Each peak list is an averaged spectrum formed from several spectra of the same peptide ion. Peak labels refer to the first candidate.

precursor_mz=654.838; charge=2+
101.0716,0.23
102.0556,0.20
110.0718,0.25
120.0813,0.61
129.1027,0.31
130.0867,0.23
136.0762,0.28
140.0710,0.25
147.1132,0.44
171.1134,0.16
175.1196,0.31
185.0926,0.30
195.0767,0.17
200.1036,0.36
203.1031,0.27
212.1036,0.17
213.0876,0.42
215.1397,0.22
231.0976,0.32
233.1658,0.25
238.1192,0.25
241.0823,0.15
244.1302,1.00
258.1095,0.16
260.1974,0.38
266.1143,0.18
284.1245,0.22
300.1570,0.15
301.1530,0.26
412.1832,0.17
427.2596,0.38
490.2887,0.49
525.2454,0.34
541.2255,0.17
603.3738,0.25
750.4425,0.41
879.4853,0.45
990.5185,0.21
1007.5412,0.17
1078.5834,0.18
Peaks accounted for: 147.1132 y1+ +K | 260.1974 y2+ +I | 490.2887 y4+ +TE | 603.3738 y5+ +I | 750.4425 y6+ +F | 879.4853 y7+ +E | 1007.5412 y8+ +Q | 1078.5834 y9+ +A | 231.0976 b2+ +ET | 129.1027 y1-H2O+ | 130.0867 y1-NH3+ | 990.5185 y8-NH3+ | 213.0876 b2-H2O+ | 284.1245 b3-H2O+ | 412.1832 b4-H2O+ | 541.2255 b5-H2O+ | 102.0556 a1+ | 203.1031 a2+ | 200.1036 int(AQ) | 215.1397 int(IT) | 258.1095 int(QE) | 301.1530 int(TAQ) | 101.0716 imm Q | 120.0813 imm F
Best candidate: ETAQEFITEIK (99%)
Mods: none
Elemental formula: C58H93N13O21
Bonds covered: 8 of 10
Protein: Bifunctional (p)ppGpp synthase/hydrolase SpoT (spoT, P0AG24)
Location: 620-630
Species: Escherichia coli

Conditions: The sample derives from Escherichia coli. Precursor fragmentation: HCD.